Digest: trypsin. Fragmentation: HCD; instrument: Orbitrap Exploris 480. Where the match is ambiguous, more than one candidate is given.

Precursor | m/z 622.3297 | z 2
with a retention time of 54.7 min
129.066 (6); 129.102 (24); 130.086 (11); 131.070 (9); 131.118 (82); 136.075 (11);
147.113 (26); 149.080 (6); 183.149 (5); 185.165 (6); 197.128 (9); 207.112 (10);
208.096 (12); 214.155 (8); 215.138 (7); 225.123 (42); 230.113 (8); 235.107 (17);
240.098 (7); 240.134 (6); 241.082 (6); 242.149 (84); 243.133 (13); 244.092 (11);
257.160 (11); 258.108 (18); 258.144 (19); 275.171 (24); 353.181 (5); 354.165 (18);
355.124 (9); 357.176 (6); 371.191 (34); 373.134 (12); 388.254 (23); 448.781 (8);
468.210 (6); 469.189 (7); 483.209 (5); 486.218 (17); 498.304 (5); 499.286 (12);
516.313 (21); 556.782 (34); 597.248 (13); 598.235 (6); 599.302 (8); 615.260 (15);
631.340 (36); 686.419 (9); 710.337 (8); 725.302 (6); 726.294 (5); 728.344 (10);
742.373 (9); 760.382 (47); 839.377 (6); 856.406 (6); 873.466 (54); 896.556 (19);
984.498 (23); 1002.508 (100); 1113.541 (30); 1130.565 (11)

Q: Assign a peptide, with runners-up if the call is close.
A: IQELEDQLQK
Confidence: 0.99

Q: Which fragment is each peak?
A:
m/z 147.113: y1 +K
m/z 275.171: y2 +Q
m/z 388.254: y3 +L
m/z 516.313: y4 +Q
m/z 631.340: y5 +D
m/z 760.382: y6 +E
m/z 873.466: y7 +L
m/z 1002.508: y8 +E
m/z 1130.565: y9 +Q
m/z 242.149: b2 +IQ
m/z 371.191: b3 +E
m/z 728.344: b6 +LED
m/z 856.406: b7 +Q
m/z 129.102: y1-H2O
m/z 130.086: y1-NH3
m/z 257.160: y2-H2O
m/z 258.144: y2-NH3
m/z 498.304: y4-H2O
m/z 499.286: y4-NH3
m/z 742.373: y6-H2O
m/z 984.498: y8-H2O
m/z 1113.541: y9-NH3
m/z 556.782: y9-H2O(2+)
m/z 225.123: b2-NH3
m/z 353.181: b3-H2O
m/z 354.165: b3-NH3
m/z 710.337: b6-H2O
m/z 839.377: b7-NH3
m/z 214.155: a2
m/z 215.138: internal EL-CO
m/z 230.113: internal QE-CO
m/z 240.098: internal QE-H2O
m/z 243.133: internal EL
m/z 244.092: internal DQ
m/z 258.108: internal QE
m/z 355.124: internal EDQ-H2O
m/z 357.176: internal DQL
m/z 373.134: internal EDQ
m/z 486.218: internal LEDQ

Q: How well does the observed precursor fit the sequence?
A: From the calculated m/z, 622.3301, an error of -0.6 ppm follows.

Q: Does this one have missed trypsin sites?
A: Zero missed sites.

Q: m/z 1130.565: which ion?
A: mz=1130.565; ion=y9; description=the last 9 residues (QELEDQLQK), charge 1+

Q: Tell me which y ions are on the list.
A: y1, y2, y3, y4, y5, y6, y7, y8 and y9.